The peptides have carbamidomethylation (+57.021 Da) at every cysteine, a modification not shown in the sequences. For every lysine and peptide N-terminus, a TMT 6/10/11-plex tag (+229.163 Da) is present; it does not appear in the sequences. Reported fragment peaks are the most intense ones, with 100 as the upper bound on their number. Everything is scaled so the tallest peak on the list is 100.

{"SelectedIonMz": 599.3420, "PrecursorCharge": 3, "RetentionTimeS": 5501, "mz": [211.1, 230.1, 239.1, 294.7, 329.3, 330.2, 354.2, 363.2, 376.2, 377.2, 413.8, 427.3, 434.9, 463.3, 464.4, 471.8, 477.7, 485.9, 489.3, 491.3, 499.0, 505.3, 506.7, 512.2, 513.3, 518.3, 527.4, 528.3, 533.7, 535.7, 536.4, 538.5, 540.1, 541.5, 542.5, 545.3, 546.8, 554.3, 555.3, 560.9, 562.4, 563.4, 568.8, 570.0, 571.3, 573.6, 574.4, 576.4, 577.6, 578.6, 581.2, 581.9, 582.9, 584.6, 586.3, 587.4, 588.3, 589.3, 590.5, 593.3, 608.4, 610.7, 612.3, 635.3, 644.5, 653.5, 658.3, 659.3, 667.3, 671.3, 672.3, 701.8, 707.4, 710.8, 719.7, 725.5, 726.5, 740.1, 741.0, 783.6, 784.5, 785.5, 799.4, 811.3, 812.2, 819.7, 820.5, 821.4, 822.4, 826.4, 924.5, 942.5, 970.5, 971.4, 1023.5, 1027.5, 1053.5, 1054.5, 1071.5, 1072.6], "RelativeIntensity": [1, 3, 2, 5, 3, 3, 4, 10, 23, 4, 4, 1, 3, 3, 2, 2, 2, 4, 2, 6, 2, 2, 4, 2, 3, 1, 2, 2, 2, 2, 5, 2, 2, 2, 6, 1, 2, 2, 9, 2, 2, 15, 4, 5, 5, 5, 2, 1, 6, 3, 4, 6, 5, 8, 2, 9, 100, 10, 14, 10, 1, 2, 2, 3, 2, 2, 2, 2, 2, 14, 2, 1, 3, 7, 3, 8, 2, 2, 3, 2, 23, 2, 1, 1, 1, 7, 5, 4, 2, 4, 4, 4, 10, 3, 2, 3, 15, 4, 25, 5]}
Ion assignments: y4++ (363.2), y1 (376.2), y1 isotope (377.2), y5++ (413.8), y2 (491.3), y7++ (563.4), y3-NH3 (571.3), y3 (588.3), y3 isotope (589.3), precursor-H2O+++ (593.3), b4 (671.3), b4 isotope (672.3), y4-H2O (707.4), y4 (725.5), y4 isotope (726.5), b5 (784.5), b5 isotope (785.5), y5 (826.4), b6 (970.5), b6 isotope (971.4), b7-H2O (1053.5), b7-H2O isotope (1054.5), b7 (1071.5), b7 isotope (1072.6)
Candidate peptides:
1. AQIELWTHPDK [secure, 99%]
Modified residues: only the fixed ones | Formula: C77[13C]8H132N18[15N]2O22 | Monoisotopic mass: 1795.0034 Da | Mass error: +0.4 ppm | Cleavages seen: 7 of 10 | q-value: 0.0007 | Protein: Adenosylhomocysteinase (AHCY, P23526) | Measured neutral mass: 1795.004 Da | Specificity: one end was not made by the enzyme

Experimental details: Source organism: Homo sapiens. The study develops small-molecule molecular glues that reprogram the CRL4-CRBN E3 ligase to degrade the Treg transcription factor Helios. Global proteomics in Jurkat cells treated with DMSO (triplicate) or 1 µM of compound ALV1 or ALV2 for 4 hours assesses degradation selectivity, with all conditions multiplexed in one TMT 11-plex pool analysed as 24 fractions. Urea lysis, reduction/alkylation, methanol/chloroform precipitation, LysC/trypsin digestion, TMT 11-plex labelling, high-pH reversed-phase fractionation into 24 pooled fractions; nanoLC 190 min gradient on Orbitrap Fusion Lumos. The sample: run type: fraction series; strain: Jurkat; material: cells; health: T-cell acute lymphoblastic leukemia cell line; time: 4 hours; tmt channels: vehicle (DMSO) x3, ALV1 1 µM, ALV2 1 µM; fraction: 5. Proteolytic enzyme: trypsin. The instrument in this experiment was Orbitrap Fusion Lumos; ions were fragmented by CID. Fragment masses are of low resolution, good to about 0.5 m/z.